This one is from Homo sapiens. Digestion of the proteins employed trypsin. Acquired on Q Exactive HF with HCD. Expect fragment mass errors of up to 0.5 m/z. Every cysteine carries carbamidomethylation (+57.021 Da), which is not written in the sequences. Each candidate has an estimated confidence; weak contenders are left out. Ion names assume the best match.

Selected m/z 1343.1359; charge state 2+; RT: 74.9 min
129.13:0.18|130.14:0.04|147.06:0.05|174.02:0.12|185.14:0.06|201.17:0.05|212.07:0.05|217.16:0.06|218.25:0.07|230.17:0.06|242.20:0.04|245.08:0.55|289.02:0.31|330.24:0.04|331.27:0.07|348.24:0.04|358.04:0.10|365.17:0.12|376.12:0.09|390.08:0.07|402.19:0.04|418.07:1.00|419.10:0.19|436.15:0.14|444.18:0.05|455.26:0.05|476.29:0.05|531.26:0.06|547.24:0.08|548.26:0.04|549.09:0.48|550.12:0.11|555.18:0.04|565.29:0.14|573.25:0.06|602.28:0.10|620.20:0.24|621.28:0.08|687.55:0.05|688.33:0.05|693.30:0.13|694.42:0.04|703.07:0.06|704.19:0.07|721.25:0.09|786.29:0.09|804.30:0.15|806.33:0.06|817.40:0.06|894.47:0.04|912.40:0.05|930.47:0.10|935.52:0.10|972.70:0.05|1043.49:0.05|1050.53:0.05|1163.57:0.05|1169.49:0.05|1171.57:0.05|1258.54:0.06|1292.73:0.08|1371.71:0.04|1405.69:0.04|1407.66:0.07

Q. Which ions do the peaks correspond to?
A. y(1)-H2O+ 129.13, y(1)+ 147.06, b(1)+ 174.02, y(2)-NH3+ 201.17, y(2)+ 218.25, b(2)+ 289.02, y(3)-NH3+ 348.24, y(3)+ 365.17, a(3)+ 390.08, b(3)+ 418.07, b(3)+ isotope 419.10, y(4)+ 436.15, b(4)-H2O+ 531.26, y(5)-H2O+ 547.24, b(4)+ 549.09, b(4)+ isotope 550.12, y(5)+ 565.29, b(5)-H2O+ 602.28, b(5)+ 620.20, b(5)+ isotope 621.28, y(6)+ 693.30, y(6)+ isotope 694.42, b(6)+ 721.25, b(7)-H2O+ 804.30, y(7)+ 806.33, y(8)+ 935.52, y(9)+ 1050.53, y(10)+ 1163.57, y(11)+ 1292.73, y(12)+ 1407.66

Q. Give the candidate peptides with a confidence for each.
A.
#1 (+42.01)-MDEMATTQISKDELDELKEAFAK (99%)

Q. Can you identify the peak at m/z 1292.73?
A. The peak at m/z 1292.73 comes from y(11)+, that is, the last 11 residues (ELDELKEAFAK), charge 1+.

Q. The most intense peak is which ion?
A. Peak m/z 418.07 -> b(3)+: the first 3 residues (MDE), charge 1+.

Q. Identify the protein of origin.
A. Plastin-3 (PLS3, P13797), residues 1 to 23.

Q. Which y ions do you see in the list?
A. y1, y2, y3, y4, y5, y6, y7, y8, y9, y10, y11 and y12.